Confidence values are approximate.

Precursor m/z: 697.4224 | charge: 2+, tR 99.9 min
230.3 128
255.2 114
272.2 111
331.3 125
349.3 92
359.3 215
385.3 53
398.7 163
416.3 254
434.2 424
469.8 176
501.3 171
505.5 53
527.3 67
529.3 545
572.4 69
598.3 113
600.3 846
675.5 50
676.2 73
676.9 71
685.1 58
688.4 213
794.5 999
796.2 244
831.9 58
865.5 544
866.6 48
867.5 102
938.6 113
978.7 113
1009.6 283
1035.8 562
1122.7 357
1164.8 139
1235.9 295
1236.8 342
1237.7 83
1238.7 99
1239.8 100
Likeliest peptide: (tmt)-EGLAPVAAAIPR
Confidence in the match: 99%
PTMs: a TMT 6/10/11-plex tag on the N-terminus
Molecular formula: C60[13C]4H109N16[15N]O17
Monoisotopic mass: 1392.8292 Da
Mass error: +0.8 ppm
Bonds covered: 10 of 11
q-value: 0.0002
From protein: Inositol 1 (PAPYR_211, A0ABQ8UZI5)
Location: 580-591
Taxon: Paratrimastix pyriformis
Order not shown by the fragments: P11-R12
Assignments: 272.2 [y2 +PR], 385.3 [y3 +I], 527.3 [y5 +AA], 598.3 [y6 +A], 349.3 [y7++ +V], 794.5 [y8 +P], 865.5 [y9 +A], 978.7 [y10 +L], 1035.8 [y11 +G], 359.3 [b1 +(tmt)-E], 416.3 [b2 +G], 529.3 [b3 +L], 600.3 [b4 +A], 867.5 [b7 +PVA], 938.6 [b8 +A], 1009.6 [b9 +A], 1122.7 [b10 +I], 331.3 [a1], 501.3 [a3], 572.4 [a4], 688.4 [precursor-H2O++], 866.6 [y9 isotope]

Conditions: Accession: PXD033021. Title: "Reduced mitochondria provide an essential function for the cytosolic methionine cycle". Sample source (organism): Paratrimastix pyriformis. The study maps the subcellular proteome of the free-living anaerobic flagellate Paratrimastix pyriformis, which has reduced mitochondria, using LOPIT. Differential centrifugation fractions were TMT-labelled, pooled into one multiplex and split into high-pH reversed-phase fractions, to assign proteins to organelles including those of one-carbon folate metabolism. Conditions of this sample: material: cells; tmt channels: differential centrifugation subcellular fractions (LOPIT). Digest: trypsin. The peptide ions were fragmented by CID; the mass spectrometer was Orbitrap Fusion. Fragment masses are of low resolution, good to about 0.5 m/z.